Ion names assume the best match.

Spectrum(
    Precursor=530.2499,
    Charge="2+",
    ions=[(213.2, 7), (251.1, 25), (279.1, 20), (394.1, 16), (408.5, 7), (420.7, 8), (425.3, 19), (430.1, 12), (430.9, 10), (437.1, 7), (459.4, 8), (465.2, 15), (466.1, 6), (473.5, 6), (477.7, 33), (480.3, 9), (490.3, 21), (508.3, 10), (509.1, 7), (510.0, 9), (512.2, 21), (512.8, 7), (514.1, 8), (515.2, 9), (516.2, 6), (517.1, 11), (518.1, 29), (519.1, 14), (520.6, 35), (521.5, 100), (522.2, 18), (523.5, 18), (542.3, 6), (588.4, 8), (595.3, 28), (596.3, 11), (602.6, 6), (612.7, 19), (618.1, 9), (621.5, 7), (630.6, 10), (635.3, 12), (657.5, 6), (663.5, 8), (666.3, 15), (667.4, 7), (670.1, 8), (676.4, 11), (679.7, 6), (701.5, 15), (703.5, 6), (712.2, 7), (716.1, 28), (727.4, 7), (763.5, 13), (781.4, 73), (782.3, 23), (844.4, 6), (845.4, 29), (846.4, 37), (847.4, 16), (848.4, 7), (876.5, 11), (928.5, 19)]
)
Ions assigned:
425.3 y3
595.3 y5
666.3 y6
781.4 y7
928.5 y8
279.1 b2
394.1 b3
465.2 b4
635.3 b6
251.1 a2
437.1 a4
521.5 p-H2O++
466.1 b4 13C
596.3 y5 13C
667.4 y6 13C
782.3 y7 13C
Peptide candidates:
- MFDAGLYSR (0.99)
Modified residues: none | Monoisotopic mass: 1058.4855 Da | Precursor error: -0.3 ppm | Intensity explained: 40% | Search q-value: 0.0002 | Protein: Delta(24)-sterol reductase (KP509_26G014100, A0A8T2RIK9) | Neutral mass: 1058.485 Da

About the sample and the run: Sample from Ceratopteris richardii. Experimental condition: run type: fraction series; material: frond extract; extract: native extract, size exclusion chromatography. Cleavage enzyme: trypsin. Recorded on Orbitrap Fusion. Fragments were measured at unit resolution, so match them within 0.5 m/z.